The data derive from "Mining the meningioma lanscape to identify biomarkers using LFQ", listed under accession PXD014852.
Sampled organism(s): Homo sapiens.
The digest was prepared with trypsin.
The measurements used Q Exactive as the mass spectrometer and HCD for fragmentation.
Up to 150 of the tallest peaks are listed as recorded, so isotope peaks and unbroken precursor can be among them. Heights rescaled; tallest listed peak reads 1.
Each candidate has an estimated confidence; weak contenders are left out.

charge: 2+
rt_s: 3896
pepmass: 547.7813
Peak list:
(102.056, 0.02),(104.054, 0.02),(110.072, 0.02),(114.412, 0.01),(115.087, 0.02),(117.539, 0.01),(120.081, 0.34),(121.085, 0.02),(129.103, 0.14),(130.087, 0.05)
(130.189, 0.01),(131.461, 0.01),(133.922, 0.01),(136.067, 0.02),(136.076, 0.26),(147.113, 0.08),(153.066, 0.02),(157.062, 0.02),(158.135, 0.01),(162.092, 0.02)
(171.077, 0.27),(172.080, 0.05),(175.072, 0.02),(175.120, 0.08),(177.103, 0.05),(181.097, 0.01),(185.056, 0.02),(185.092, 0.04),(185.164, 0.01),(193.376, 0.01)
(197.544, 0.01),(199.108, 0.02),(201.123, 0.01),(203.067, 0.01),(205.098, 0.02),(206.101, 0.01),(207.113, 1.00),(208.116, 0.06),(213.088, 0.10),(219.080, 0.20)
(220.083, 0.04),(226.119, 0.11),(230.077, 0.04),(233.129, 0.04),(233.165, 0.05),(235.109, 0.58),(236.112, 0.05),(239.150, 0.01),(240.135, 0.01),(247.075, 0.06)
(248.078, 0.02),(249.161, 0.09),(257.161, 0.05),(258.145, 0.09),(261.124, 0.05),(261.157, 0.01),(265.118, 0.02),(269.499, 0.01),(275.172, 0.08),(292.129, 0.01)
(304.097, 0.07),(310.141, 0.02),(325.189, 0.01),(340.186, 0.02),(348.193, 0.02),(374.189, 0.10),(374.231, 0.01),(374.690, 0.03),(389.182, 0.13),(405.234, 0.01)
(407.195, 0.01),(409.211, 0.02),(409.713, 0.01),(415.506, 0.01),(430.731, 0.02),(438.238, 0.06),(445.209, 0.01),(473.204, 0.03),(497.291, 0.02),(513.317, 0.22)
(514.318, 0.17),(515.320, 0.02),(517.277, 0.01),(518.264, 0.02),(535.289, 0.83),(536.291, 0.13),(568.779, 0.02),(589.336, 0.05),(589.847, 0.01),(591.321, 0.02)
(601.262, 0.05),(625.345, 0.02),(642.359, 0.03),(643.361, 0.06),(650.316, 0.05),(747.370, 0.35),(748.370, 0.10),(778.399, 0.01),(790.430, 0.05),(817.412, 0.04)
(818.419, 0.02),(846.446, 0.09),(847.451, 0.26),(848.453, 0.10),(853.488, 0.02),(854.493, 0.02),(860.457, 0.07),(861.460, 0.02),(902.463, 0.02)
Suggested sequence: SFLPDPYQK (confidence 99%)
Calculated mass: 1093.5444 Da; Bond coverage: 7 of 8; Source protein: Prosaposin (PSAP, P07602); Measured neutral mass: 1093.548 Da
Peak identities: imm(F) = 120.081, imm(F) 13C = 121.085, y1-H2O = 129.103, y1-NH3 = 130.087, imm(Y) = 136.076, y1 = 147.113, int PD-CO = 185.092, a2 = 207.113, a2 13C = 208.116, int PD = 213.088, int PY-CO = 233.129, b2 = 235.109, b2 13C = 236.112, y2-H2O = 257.161, y2-NH3 = 258.145, int PY = 261.124, y2 = 275.172, int YQ = 292.129, int PDP = 310.141, b3 = 348.193, y6 2+ = 374.189, y6 2+ 13C = 374.690, int PYQ = 389.182, y7 2+ = 430.731, y3 = 438.238, int PDPY = 473.204, y4-H2O = 517.277, y4-NH3 = 518.264, y4 = 535.289, y4 13C = 536.291, int PDPYQ = 601.262, y5 = 650.316, y6 = 747.370, y6 13C = 748.370, y7 = 860.457, y7 13C = 861.460